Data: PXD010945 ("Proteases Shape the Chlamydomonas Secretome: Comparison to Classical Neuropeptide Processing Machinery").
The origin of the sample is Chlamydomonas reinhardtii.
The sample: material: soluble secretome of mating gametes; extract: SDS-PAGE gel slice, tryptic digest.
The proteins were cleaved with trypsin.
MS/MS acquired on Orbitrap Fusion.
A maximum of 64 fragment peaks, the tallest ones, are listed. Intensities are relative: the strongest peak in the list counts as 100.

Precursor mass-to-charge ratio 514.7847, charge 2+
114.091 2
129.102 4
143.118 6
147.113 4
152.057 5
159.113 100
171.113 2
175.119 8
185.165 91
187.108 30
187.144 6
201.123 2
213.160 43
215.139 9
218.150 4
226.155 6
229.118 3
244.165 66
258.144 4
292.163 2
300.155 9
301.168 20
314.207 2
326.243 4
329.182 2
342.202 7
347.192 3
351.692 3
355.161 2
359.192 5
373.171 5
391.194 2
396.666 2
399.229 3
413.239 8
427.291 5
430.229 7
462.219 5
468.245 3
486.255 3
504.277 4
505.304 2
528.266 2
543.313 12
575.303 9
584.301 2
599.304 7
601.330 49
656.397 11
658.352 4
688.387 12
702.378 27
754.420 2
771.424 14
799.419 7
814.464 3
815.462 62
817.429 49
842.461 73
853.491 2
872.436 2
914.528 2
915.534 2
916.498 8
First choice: SVADLLADPK (99%)
Elemental formula: C45H77N11O16
Share of listed intensity explained: 43%
Bonds covered: 8 of 9
Measured neutral mass: 1027.555 Da
Residues the ladder does not order: S1-V2
Interpreted peaks: a2 159.113 | y8 842.461 | y2 244.165 | b2 187.108 | y7 771.424 | y5 543.313 | y6 656.397 | internal ADL 300.155 | internal ADLL 413.239 | y4 430.229 | y2-H2O 226.155 | y3 359.192 | b4 373.171 | y1-H2O 129.102 | y1 147.113 | b3 258.144 | b5 486.255 | b5-H2O 468.245 | b4-H2O 355.161
Apparently also in the isolation window: LVELLDEAK, 2+, precursor 515.29. Ions: b2 213.160 | y2 218.150 | b3 342.202 | y3 347.192 | y4 462.219 | y5 575.303 | y6 688.387 | y7 817.429 | y8 916.498